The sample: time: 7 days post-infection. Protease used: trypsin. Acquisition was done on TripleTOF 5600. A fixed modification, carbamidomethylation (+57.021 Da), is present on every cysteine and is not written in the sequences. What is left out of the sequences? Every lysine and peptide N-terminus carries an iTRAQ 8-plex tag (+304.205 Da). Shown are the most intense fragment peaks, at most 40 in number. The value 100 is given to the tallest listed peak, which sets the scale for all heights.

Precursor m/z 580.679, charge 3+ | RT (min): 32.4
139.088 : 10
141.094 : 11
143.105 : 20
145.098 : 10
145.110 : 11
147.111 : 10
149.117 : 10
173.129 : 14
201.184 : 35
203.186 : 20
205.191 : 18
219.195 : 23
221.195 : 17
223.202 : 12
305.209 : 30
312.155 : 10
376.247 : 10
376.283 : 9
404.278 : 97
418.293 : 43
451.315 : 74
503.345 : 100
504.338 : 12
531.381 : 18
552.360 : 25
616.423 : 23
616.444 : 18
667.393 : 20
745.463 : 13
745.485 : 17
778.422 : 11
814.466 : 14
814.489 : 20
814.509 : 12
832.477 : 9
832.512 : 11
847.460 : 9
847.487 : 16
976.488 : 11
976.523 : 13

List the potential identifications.
LLSNDEVTIK
Match confidence: high

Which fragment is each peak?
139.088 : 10 ?
141.094 : 11 ?
143.105 : 20 ?
145.098 : 10 ?
145.110 : 11 ?
147.111 : 10 ?
149.117 : 10 ?
173.129 : 14 ?
201.184 : 35 ?
203.186 : 20 ?
205.191 : 18 ?
219.195 : 23 ?
221.195 : 17 ?
223.202 : 12 ?
305.209 : 30 intact tag
312.155 : 10 ?
376.247 : 10 ?
376.283 : 9 ?
404.278 : 97 ?
418.293 : 43 b1
451.315 : 74 y1
503.345 : 100 ?
504.338 : 12 ?
531.381 : 18 b2
552.360 : 25 ?
616.423 : 23 ?
616.444 : 18 ?
667.393 : 20 ?
745.463 : 13 ?
745.485 : 17 ?
778.422 : 11 ?
814.466 : 14 ?
814.489 : 20 ?
814.509 : 12 ?
832.477 : 9 ?
832.512 : 11 ?
847.460 : 9 ?
847.487 : 16 b5
976.488 : 11 ?
976.523 : 13 b6

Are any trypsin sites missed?
Missed sites: 0.

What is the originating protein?
PB1 domain-containing protein (TFG, A0ABI7X9T2), residues 48 to 57.

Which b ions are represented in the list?
b1, b2, b5 and b6.

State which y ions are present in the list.
y1.